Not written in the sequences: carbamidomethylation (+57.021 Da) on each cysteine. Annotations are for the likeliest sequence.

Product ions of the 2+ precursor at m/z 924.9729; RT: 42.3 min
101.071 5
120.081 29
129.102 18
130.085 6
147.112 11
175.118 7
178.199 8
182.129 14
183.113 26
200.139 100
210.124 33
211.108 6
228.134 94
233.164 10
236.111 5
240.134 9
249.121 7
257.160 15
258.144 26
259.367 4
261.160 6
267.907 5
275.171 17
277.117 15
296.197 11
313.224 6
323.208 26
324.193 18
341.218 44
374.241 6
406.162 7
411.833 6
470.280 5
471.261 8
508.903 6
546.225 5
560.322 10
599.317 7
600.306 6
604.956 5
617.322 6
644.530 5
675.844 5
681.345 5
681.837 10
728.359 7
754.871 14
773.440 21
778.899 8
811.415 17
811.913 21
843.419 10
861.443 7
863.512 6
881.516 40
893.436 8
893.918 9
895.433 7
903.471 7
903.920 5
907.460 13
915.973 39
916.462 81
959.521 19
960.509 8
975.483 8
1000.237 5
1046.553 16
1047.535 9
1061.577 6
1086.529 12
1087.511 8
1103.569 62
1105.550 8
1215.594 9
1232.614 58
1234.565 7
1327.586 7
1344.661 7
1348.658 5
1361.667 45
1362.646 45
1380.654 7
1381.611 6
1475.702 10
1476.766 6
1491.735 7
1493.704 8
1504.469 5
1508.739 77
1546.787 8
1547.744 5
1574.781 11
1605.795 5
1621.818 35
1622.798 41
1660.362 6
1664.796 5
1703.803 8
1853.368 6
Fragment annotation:
101.07,a1
120.08,immonium F
129.10,y1-H2O
130.09,y1-NH3
147.11,y1
200.14,a2
210.12,b2-H2O
211.11,b2-NH3
228.13,b2
233.16,int. IF-CO
257.16,y2-H2O
258.14,y2-NH3
261.16,int. IF
275.17,y2
277.12,int. FE
313.22,a3
323.21,b3-H2O
324.19,b3-NH3
341.22,b3
374.24,y3
406.16,int. FEE
470.28,b4-H2O
471.26,b4-NH3
560.32,y4
599.32,b5-H2O
600.31,b5-NH3
617.32,b5
681.35,y11^2
728.36,b6-H2O
754.87,y12^2
773.44,y6
778.90,b13-H2O^2
811.42,y13^2
811.91,y13^2+i
843.42,b14-NH3^2
915.97,parent-H2O^2
916.46,parent-NH3^2
959.52,y7
1046.55,y8
1086.53,y9-NH3
1103.57,y9
1215.59,y10-NH3
1232.61,y10
1361.67,y11
1475.70,b12
1508.74,y12
1546.79,a13
1574.78,b13
1621.82,y13
Best match: QVIFEEGSWGRWVQK - very high
Modifications: none
Molecular formula: C86H125N23O23
Calculated monoisotopic mass: 1847.9319 Da
Precursor mass error: -0.3 ppm
Matched intensity: 70%
Cleavages seen: 12 of 14

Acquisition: Experimental condition: run type: standard. These are HCD spectra. Origin: chemical peptide synthesis.